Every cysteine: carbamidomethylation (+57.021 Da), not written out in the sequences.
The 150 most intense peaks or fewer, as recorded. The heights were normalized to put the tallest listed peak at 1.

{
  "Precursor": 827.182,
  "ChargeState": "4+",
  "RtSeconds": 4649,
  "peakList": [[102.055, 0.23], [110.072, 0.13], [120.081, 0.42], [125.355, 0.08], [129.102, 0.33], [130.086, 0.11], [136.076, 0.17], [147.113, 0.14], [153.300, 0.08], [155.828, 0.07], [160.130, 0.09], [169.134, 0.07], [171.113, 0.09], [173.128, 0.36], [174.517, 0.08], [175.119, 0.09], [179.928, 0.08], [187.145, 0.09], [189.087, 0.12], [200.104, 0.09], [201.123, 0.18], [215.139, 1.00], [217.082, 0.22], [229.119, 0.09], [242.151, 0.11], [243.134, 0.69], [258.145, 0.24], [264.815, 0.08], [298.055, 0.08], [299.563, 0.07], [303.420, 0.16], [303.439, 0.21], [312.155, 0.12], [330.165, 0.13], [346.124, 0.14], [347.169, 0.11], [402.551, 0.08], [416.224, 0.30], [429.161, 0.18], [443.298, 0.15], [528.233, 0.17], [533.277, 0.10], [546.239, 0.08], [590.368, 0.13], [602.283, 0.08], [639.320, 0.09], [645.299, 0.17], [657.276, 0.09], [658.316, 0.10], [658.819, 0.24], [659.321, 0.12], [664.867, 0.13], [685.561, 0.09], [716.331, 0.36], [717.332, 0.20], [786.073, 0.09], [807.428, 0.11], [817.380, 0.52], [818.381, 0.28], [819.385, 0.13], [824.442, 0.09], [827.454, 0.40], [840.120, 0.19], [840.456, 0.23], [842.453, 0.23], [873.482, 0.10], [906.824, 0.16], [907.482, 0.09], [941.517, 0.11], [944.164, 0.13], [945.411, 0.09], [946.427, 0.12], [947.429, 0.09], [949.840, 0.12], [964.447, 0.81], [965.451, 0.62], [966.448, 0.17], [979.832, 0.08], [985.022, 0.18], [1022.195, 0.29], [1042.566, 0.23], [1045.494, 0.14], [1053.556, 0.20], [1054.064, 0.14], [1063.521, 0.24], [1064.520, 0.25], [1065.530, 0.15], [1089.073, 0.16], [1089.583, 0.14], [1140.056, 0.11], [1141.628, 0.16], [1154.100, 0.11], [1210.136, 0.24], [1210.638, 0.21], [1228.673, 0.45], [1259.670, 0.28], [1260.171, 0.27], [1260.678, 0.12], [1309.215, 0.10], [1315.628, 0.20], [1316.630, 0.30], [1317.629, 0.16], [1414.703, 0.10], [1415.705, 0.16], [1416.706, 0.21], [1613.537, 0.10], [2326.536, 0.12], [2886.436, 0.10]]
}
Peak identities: y1 +K at 147.113 | y4 +PAK at 443.298 | y5 +F at 590.368 | y7 +HD at 842.453 | y8 +V at 941.517 | y9 +T at 1042.566 | y10 +V at 1141.628 | y11 +S at 1228.673 | y19 2+ at 985.022 | y20 2+ +H at 1053.556 | y21 2+ +A at 1089.073 | y23 2+ +LE at 1210.136 | y24 2+ +V at 1259.670 | y24 3+ at 840.120 | y25 2+ +V at 1309.215 | y26 3+ +T at 906.824 | y27 3+ +E at 949.840 | b2 +LE at 243.134 | b3 +S at 330.165 | y1-H2O at 129.102 | y1-NH3 at 130.086 | y7-H2O at 824.442 | b3-H2O at 312.155 | a2 at 215.139 | internal ESE at 346.124 | E immonium at 102.055 | H immonium at 110.072 | F immonium at 120.081 | y24 3+ iso1 at 840.456 | y20 2+ iso1 at 1054.064 | y21 2+ iso1 at 1089.583 | y23 2+ iso1 at 1210.638 | y24 2+ iso1 at 1260.171 | y24 2+ iso2 at 1260.678
Proposed sequence: LESEETVVLEAHGGQGTIQVSVTVHDFPAKK
Chance of being right: 0.99
Alternatives: none close
Modifications: none | Formula: C145H233N39O49 | Calculated monoisotopic mass: 3304.6939 Da | Protein's organism: Bos taurus | Neutral mass: 3304.699 Da

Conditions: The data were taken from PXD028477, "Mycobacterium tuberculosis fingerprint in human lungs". The study covers Homo sapiens and Mycobacterium tuberculosis H37Rv. The sample: material: exhaled breath condensate; extract: total protein, trypsin digest. Digestion of the proteins employed trypsin. MS instrument: Q Exactive HF-X.